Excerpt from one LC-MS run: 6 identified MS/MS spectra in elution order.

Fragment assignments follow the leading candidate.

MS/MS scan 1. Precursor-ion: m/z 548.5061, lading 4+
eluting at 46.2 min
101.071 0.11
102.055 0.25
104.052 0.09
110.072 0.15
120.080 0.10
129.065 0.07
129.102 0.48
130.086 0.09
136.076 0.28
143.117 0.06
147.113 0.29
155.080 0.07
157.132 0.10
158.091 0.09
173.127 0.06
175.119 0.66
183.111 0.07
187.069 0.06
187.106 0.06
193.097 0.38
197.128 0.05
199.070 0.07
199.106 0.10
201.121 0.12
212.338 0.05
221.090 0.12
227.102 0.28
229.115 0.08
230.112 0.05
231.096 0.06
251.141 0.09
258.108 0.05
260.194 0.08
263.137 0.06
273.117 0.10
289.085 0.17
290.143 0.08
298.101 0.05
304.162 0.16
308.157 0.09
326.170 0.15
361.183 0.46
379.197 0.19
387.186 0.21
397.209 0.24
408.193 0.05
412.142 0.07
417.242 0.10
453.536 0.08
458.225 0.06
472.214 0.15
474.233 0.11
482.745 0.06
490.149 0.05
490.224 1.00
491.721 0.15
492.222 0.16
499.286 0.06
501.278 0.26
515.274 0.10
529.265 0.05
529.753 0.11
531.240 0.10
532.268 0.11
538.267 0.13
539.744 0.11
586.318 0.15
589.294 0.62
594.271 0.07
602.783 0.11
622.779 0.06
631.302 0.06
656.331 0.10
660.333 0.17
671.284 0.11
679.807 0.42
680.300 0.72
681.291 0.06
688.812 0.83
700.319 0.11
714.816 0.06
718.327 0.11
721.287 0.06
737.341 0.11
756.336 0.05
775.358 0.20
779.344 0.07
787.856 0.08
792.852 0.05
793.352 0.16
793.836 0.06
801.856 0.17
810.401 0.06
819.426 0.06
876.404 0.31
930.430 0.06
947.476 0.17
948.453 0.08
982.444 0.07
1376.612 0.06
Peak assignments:
101.071	a1
102.055	imm(E)
110.072	imm(H)
155.080	internal PG
158.091	y1-NH3
175.119	y1
187.069	internal EG
199.106	internal EP-CO
227.102	internal EP
230.112	a2
258.108	b2
273.117	y2-NH3
290.143	y2
308.157	internal PEV-H2O
326.170	internal PEV
361.183	y3
408.193	y7(2+)
472.214	y4-H2O
474.233	b8(2+)
490.224	y4
529.265	b9-H2O(2+)
529.753	b9-NH3(2+)
538.267	b9(2+)
589.294	y5
594.271	b10-NH3(2+)
602.783	b10(2+)
622.779	y11(2+)
631.302	b11(2+)
656.331	b5
679.807	b12-H2O(2+)
680.300	b12-NH3(2+)
688.812	b12(2+)
700.319	y6-H2O
718.327	y6
737.341	b13(2+)
792.852	b14-H2O(2+)
793.352	b14-NH3(2+)
801.856	b14(2+)
810.401	b7
930.430	y8
947.476	b8
1376.612	b12
Match: QELREPGHQEGDPEVEADR [0.99]
Modified residues: none; Error: +0.7 ppm; Protein: Golgi integral membrane protein 4 (Golim4, Q8BXA1); Residues: 487-505; Observed mass: 2189.995 Da

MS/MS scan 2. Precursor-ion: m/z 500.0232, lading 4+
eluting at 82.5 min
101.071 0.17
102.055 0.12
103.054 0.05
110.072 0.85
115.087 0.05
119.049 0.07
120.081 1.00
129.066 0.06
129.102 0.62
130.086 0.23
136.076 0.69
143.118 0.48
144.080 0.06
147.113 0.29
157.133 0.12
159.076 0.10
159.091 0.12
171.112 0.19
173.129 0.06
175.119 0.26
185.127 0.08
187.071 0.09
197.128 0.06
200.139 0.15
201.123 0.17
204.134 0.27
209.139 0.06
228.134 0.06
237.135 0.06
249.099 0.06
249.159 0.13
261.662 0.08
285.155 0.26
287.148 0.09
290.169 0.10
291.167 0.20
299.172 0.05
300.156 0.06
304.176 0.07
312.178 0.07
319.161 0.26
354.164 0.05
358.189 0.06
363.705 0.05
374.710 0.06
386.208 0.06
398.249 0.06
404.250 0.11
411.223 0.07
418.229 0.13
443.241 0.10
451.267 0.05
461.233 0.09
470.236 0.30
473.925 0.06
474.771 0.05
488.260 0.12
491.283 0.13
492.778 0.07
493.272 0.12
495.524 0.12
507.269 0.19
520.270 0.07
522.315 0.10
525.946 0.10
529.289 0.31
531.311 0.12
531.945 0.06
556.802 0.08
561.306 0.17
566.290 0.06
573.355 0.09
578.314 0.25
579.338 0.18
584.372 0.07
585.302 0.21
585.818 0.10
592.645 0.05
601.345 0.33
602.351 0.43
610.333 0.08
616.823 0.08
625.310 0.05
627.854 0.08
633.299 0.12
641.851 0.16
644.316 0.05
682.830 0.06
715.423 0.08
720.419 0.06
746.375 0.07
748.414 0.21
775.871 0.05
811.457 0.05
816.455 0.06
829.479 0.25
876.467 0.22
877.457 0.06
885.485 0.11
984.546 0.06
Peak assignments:
101.071	imm(Q)
110.072	imm(H)
120.081	imm(F)
129.102	y1-H2O
130.086	y1-NH3
144.080	b2-NH3(2+)
147.113	y1
204.134	y2
287.148	b2-NH3
291.167	y3
304.176	b2
358.189	y7(2+)
374.710	b6(2+)
404.250	y4
443.241	y9(2+)
473.925	b12(3+)
488.260	b4
491.283	y5
492.778	y10(2+)
495.524	parent-H2O(4+)
507.269	b8(2+)
531.945	b14(3+)
556.802	b9(2+)
561.306	y11(2+)
578.314	y6
601.345	b5
616.823	y12-NH3(2+)
641.851	b11(2+)
720.419	a6
748.414	b6
876.467	b7
885.485	y9
984.546	y10
Match: FRPSLFQHVGLHSSLSGK [0.99]
Modified residues: none; Error: -0.3 ppm; Protein: Alpha-1,3-mannosyl-glycoprotein 4-beta-N-acetylglucosaminyltransferase A (Mgat4a, Q812G0); Residues: 354-371; Observed mass: 1996.064 Da

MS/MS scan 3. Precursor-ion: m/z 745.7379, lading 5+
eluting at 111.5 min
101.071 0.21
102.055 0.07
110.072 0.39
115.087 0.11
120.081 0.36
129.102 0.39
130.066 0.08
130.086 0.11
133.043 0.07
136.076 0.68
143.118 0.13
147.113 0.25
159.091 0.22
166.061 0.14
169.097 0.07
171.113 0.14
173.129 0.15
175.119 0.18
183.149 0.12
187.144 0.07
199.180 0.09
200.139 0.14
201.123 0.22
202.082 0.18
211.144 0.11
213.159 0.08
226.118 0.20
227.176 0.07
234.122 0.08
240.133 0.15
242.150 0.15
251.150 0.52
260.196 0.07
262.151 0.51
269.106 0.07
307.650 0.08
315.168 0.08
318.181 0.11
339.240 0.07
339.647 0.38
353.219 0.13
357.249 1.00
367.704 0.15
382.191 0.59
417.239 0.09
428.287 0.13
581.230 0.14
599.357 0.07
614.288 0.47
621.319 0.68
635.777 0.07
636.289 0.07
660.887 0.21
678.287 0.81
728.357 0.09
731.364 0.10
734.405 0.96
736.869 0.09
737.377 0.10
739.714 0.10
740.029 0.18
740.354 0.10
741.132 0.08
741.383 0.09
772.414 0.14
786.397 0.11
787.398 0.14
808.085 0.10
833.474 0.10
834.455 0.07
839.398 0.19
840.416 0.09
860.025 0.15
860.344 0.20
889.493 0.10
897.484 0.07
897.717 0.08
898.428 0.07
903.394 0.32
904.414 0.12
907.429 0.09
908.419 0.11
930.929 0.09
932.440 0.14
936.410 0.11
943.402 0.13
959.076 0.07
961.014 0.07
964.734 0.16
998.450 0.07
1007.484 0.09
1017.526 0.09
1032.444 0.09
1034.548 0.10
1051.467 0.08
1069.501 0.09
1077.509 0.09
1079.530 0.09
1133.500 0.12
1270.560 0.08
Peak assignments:
101.071	imm(Q)
102.055	imm(E)
110.072	imm(H)
133.043	imm(C(cam))
136.076	imm(Y)
159.091	imm(W)
169.097	internal PA
175.119	y1
202.082	internal SN
213.159	internal LV
226.118	internal PQ
240.133	internal PAA
251.150	b2
262.151	y2
269.106	internal HM
307.650	y6-CH4SO(2+)
315.168	internal SNL
339.647	y6(2+)
353.219	internal PAAL
367.704	b7(2+)
382.191	b3
417.239	b8(2+)
581.230	y5
614.288	y6-CH4SO
621.319	b6
635.777	y11(2+)
678.287	y6
734.405	b7
833.474	b8
839.398	y8-CH4SO
860.025	y20(3+)
897.717	y21(3+)
898.428	b22(3+)
903.394	y8
964.734	y23(3+)
1017.526	b10-NH3
1032.444	y9
1034.548	b10
1133.500	y10
1270.560	y11
Match: IHMPAALVSNLC(cam)DDKYNWYYHTEPQPGM(ox)DSR [0.99]
Modified residues: carbamidomethylation on C12 and oxidation on M28; Error: -0.4 ppm; Protein: Choline dehydrogenase, mitochondrial (Chdh, Q8BJ64); Residues: 90-120; Observed mass: 3723.653 Da

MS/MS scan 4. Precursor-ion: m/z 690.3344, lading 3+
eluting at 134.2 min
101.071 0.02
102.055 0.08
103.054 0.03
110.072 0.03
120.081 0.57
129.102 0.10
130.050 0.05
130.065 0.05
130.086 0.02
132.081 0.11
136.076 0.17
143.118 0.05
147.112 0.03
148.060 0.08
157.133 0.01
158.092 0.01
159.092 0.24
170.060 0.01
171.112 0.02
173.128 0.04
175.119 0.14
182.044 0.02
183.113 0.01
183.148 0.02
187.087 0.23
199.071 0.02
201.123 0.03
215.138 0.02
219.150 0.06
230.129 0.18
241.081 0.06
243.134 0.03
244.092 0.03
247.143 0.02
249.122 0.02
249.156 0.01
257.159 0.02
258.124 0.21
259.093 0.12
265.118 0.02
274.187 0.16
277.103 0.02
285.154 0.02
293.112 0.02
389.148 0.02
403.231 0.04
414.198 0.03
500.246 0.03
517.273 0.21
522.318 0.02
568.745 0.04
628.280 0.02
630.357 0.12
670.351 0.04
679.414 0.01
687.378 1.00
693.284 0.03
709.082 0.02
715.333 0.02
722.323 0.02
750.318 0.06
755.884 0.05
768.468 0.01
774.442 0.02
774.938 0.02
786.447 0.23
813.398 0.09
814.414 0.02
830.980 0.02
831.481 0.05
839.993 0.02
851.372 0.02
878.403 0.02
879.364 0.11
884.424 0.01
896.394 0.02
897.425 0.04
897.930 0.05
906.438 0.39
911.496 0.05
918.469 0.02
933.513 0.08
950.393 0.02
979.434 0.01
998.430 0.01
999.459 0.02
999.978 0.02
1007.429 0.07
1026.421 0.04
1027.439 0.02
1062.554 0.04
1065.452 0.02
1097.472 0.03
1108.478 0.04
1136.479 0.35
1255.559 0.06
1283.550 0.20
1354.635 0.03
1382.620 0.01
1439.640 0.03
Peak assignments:
102.055	imm(E)
120.081	imm(F)
136.076	imm(Y)
143.118	internal GL-CO
158.092	y1-NH3
159.092	imm(W)
171.112	internal GL
175.119	y1
219.150	internal FV-CO
230.129	a2
241.081	internal EE-H2O
244.092	internal NE
247.143	internal FV
257.159	y2-NH3
258.124	b2
259.093	internal EE
265.118	internal YE-CO
274.187	y2
285.154	internal GLN
293.112	internal YE
403.231	y3
414.198	internal GLNE
500.246	y4-NH3
517.273	y4
568.745	b8(2+)
630.357	y5
670.351	y6-NH3
687.378	y6
715.333	b5
755.884	y12(2+)
786.447	y7
813.398	y13(2+)
878.403	b6
897.425	y14-H2O(2+)
897.930	y14-NH3(2+)
906.438	y14(2+)
933.513	y8
1007.429	b7
1062.554	y9
1108.478	a8
1136.479	b8
1255.559	a9
1283.550	b9
1382.620	b10
1439.640	b11
Match: AWWDRYEEFVGLNEVR [0.99]
Modified residues: none; Error: +0.5 ppm; Protein: Mitochondrial potassium channel (Ccdc51, Q3URS9); Residues: 78-93; Observed mass: 2067.981 Da

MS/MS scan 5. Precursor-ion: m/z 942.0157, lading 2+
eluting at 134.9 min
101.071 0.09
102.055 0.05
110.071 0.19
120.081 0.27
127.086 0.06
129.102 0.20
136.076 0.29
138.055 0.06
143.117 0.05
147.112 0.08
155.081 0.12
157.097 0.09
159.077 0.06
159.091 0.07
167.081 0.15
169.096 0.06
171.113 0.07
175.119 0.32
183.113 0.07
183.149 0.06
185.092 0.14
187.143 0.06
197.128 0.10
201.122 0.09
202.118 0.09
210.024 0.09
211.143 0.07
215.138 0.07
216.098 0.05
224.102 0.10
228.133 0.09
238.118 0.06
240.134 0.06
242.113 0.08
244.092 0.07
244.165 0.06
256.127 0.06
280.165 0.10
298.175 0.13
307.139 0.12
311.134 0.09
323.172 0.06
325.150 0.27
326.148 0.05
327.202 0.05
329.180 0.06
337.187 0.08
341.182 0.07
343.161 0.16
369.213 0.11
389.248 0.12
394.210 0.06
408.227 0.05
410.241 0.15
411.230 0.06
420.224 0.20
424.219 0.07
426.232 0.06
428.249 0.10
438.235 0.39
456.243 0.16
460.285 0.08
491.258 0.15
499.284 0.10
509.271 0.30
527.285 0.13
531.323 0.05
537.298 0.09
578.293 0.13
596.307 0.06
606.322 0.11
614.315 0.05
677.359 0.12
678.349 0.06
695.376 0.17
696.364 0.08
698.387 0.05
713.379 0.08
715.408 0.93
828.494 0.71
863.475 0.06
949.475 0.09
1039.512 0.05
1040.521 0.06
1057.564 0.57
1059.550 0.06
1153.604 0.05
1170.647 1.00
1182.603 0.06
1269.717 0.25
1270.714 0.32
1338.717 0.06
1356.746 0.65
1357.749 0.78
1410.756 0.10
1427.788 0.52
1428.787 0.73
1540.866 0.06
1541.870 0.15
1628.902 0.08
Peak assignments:
127.086	internal GP-CO
155.081	internal GP
157.097	internal PS-CO
159.077	b2
167.081	internal PS-H2O
175.119	y1
183.113	internal SL-H2O
183.149	internal LP-CO
185.092	internal PS
187.143	internal TL-CO
197.128	internal TL-H2O
201.122	internal SL
211.143	internal LP
215.138	internal TL
224.102	internal GPS-H2O
228.133	a3
238.118	b3-H2O
242.113	internal GPS
256.127	b3
280.165	internal PSL-H2O
298.175	internal PSL
325.150	b4-H2O
327.202	internal VLN
343.161	b4
369.213	internal PSLA
389.248	y3
428.249	a5
438.235	b5-H2O
456.243	b5
460.285	y4
499.284	a6
509.271	b6-H2O
527.285	b6
531.323	y5
596.307	b7-H2O
614.315	b7
695.376	b8-H2O
698.387	y7-NH3
713.379	b8
715.408	y7
828.494	y8
1057.564	y10
1170.647	y11
1269.717	y12
1270.714	y12 isotope
1356.746	y13
1357.749	y13 isotope
1410.756	y14-NH3
1427.788	y14
1428.787	y14 isotope
1540.866	y15
Match: TGPSLASVLNDLPSAATLR [0.99]
Modified residues: none; Error: +0.5 ppm; Protein: Voltage-gated chloride channel TMC4 (Tmc4, Q7TQ65); Residues: 18-36; Observed mass: 1882.017 Da

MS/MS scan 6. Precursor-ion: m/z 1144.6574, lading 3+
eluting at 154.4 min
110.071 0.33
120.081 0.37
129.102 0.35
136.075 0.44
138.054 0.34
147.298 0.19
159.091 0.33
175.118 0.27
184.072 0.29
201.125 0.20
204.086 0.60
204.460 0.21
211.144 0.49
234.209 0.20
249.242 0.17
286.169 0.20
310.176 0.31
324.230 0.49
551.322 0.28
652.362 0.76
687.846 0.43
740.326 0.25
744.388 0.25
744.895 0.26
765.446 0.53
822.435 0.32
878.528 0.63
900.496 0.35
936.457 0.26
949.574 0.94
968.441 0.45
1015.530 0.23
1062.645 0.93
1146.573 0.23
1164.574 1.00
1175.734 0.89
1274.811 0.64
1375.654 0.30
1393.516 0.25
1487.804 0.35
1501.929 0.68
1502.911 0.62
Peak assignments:
110.071	imm(H)
129.102	y1-H2O
136.075	imm(Y)
201.125	a2
211.144	internal PL
310.176	y2
551.322	y5
652.362	y6
687.846	b12(2+)
744.388	b13(2+)
744.895	b13(2+) isotope
765.446	y7
822.435	b15(2+)
878.528	y8
949.574	y9
968.441	b8
1062.645	y10
1146.573	b10-H2O
1164.574	b10
1175.734	y11
1274.811	y12
1487.804	b13
1501.929	y15
Match: VEPYEVHNPVPLIVGSSIGGLVLLALITAGLYK [0.90]
Modified residues: none; Error: +0.7 ppm; Observed mass: 3430.950 Da

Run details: The analysed material came from Mus musculus. Proteins were subjected to digestion with trypsin.